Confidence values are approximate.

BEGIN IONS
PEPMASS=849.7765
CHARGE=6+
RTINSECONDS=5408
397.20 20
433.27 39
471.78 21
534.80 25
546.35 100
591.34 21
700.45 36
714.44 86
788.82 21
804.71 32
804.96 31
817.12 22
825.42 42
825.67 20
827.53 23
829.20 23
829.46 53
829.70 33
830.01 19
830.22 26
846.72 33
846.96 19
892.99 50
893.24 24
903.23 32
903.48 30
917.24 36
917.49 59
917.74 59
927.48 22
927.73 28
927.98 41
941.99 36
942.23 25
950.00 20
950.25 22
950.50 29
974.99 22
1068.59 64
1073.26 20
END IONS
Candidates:
1. [+304.2071]-QLPALDGS[+79.9663]LMGPESPPAQEEEAPVS[+79.9663]PHK[+304.2071]K[+304.2071]PAPQK[+304.2071]R 40%
2. [+304.2071]-QLPALDGS[+79.9663]LMGPES[+79.9663]PPAQEEEAPVSPHK[+304.2071]K[+304.2071]PAPQK[+304.2071]R 20%
The doubt is over which residue is modified.
Precursor neutral mass: 5092.615 Da
Ions assigned (top candidate): {"397.20": "internal-PALD", "433.27": "b(1)", "546.35": "b(2)", "700.45": "y(10)^3+", "714.44": "b(4)", "827.53": "b(5)", "1068.59": "b(8)-H3PO4"}

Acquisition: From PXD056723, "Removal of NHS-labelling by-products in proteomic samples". The study's record names Homo sapiens and Bos taurus. Conditions of this sample: strain: Expi293; material: cell line tryptic peptides; treatment: pooled quench conditions; extract: phosphopeptide enriched (Zr IMAC); pooled channels: Tris, hydroxylamine, methylamine quench. Digestion protease: trypsin. Which instrument and fragmentation? Orbitrap Ascend and HCD.